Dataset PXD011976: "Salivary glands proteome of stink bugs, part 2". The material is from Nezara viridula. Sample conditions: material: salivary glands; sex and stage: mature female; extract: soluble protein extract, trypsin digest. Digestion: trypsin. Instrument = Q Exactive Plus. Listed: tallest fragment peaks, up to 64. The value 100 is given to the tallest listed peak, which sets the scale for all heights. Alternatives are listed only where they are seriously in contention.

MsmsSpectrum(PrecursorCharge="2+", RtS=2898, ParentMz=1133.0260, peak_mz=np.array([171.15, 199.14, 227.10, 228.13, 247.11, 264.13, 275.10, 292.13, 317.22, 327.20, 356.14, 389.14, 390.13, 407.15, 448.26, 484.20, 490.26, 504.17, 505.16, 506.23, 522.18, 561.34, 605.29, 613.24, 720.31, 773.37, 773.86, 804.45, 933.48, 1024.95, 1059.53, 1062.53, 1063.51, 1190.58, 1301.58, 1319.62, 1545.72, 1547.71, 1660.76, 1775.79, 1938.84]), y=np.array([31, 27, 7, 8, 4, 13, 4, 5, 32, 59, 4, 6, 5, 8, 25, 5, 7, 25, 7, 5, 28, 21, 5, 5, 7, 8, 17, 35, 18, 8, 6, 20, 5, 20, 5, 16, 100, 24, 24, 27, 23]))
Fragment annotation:
1545.72 → y13
327.20 → b3
804.45 → y7
317.22 → y3
171.15 → a2
522.18 → QYDD internal
1775.79 → y15
199.14 → b2
448.26 → y4
1660.76 → y14
1938.84 → y16
561.34 → y5
1190.58 → y10
1062.53 → y9
933.48 → y8
1319.62 → y11
264.13 → QY-CO internal
773.37 → y13++
407.15 → QYD internal
228.13 → VQ internal
1024.95 → y17-H2O++
720.31 → b6
227.10 → PE internal
490.26 → b4
506.23 → VQYD internal
292.13 → QY internal
605.29 → b5
484.20 → PEEQ internal
356.14 → PEE internal
Ranked matches:
1) VVQYDDPEEQEEGWLMGLK	99%
Modifications: none | Bonds covered: 13 of 18 | Protein match: Endophilin-A (NEZAVI_LOCUS15885, A0A9P0HSN2) | Stretches of unproven order: P7-E8, G13-W14, G17-K19